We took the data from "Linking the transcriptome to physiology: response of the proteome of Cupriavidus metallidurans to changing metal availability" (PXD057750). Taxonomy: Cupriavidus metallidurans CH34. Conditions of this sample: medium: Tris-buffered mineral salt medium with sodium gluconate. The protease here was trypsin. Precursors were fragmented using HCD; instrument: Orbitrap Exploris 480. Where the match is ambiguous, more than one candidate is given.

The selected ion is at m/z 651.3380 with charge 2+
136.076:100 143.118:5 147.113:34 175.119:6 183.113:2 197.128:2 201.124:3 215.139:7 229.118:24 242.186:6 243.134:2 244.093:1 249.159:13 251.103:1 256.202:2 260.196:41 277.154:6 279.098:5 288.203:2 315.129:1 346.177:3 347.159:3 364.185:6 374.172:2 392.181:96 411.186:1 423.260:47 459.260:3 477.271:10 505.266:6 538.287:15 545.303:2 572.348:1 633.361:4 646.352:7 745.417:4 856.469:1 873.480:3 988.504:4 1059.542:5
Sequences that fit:
- ELADQVTQEIR [strong]
Share of listed intensity explained: 9% | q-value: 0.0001 | Protein: ATP-dependent RNA helicase, specific for 23S rRNA (dbpA, Q1LCI3) | Location: 86-96 | Organism: Cupriavidus metallidurans | Measured neutral mass: 1300.661 Da | Order taken from the database: E1-L2, Q8-E9
Interpreted peaks:
175.119	y1
288.203	y2
545.303	y4
646.352	y5
745.417	y6
873.480	y7
988.504	y8
1059.542	y9
243.134	b2
411.186	b4-18
215.139	a2